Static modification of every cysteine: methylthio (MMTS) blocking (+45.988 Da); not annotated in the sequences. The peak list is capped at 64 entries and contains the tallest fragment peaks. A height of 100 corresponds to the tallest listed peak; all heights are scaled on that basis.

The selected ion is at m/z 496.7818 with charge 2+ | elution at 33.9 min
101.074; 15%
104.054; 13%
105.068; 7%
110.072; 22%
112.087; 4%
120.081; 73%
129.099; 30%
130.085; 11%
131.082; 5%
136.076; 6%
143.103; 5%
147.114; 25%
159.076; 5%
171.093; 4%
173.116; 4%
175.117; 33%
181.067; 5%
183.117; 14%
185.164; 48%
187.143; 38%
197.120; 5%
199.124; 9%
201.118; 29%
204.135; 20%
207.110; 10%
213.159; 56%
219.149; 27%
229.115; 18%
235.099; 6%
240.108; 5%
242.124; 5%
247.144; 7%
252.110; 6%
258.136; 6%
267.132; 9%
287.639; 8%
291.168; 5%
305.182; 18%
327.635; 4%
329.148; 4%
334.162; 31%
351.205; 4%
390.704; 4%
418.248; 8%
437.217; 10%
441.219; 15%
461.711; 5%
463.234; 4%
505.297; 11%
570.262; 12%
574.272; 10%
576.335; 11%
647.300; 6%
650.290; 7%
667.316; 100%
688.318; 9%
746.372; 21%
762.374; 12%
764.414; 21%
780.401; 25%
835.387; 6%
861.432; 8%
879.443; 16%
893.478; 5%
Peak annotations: [(175.117, "y1"), (441.219, "y3"), (570.262, "y4"), (667.316, "y5"), (334.162, "y5++"), (780.401, "y6"), (390.704, "y6++"), (893.478, "y7"), (213.159, "b2"), (650.290, "y5-NH3"), (185.164, "a2"), (110.072, "immonium H"), (112.087, "immonium R-NH3")]
Candidate: VLIPEHER 99%
Monoisotopic mass: 991.5451 Da; Intensity explained: 37%; Bonds covered: 6 of 7; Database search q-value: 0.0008; Precursor neutral mass: 991.549 Da; Order not shown by the fragments: H6-E7
Apparently also in the isolation window: LDSTASISAK, 2+, precursor 496.77. Ions: y1 147.114, y3 305.182, y5 505.297, y6 576.335, y8 764.414, y9 879.443

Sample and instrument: Sample: Gallus gallus. Sample conditions: strain: specific-pathogen-free White Leghorn; material: spleen; time: 4 days post-infection. Enzymatic digestion was performed using trypsin. MS/MS acquired on Q Exactive.